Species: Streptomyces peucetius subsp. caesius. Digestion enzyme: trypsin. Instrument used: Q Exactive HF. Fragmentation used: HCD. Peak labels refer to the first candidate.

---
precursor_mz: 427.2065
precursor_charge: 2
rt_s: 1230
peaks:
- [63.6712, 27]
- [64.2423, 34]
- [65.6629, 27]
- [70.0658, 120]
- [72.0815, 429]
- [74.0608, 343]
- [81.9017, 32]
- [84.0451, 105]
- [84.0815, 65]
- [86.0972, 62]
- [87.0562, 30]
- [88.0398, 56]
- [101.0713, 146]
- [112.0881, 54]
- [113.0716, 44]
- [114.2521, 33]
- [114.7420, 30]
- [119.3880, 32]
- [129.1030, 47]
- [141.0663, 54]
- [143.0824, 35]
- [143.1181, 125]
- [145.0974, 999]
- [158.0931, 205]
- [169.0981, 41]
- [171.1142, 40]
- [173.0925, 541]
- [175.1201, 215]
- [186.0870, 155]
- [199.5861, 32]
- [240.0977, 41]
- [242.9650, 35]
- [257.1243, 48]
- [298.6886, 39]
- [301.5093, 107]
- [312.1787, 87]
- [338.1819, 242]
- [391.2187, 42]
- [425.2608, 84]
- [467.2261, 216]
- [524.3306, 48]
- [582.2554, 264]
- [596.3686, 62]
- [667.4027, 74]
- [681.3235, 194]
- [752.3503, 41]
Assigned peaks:
- 72.0815: immonium V
- 74.0608: a1
- 84.0451: immonium E-H2O
- 88.0398: immonium D
- 112.0881: immonium R-NH3
- 143.1181: int(AV-CO)
- 145.0974: a2
- 158.0931: y1-NH3
- 171.1142: int(AV)
- 173.0925: b2
- 175.1201: y1
- 338.1819: y2
- 467.2261: y3
- 582.2554: y4
- 681.3235: y5
- 752.3503: y6
Peptide call: TAVDEYR (prob. 99%)
Modified residues: none; Formula: C36H56N10O14; Calculated monoisotopic mass: 852.3977 Da; Explained intensity: 70%; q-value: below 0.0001; Species: Streptomyces peucetius; Order not fixed by the main ion series: none